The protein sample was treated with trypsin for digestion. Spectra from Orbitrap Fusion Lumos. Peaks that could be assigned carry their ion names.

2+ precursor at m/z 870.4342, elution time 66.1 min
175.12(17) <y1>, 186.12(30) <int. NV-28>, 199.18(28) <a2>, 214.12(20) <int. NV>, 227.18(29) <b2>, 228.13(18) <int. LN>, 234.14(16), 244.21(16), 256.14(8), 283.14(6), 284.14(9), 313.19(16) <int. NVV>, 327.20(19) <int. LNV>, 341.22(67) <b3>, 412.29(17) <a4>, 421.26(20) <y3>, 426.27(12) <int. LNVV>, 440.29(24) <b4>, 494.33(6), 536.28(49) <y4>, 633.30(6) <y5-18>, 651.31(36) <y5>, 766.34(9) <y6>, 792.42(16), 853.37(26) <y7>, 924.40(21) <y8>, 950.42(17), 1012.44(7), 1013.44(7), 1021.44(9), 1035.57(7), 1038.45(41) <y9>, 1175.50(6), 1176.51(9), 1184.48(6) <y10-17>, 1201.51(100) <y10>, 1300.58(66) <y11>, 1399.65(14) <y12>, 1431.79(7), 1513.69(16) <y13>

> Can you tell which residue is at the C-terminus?
R, arginine.

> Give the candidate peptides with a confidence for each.
ILNVVYNASDN(+0.98)DFVR, 99%

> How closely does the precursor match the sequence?
Expected m/z 870.4336; deviation +0.7 ppm.

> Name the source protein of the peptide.
40S ribosomal protein S8 (EHI_009870, C4M0Q2), residues 78 to 92; it is shared, with other genes numbering 2.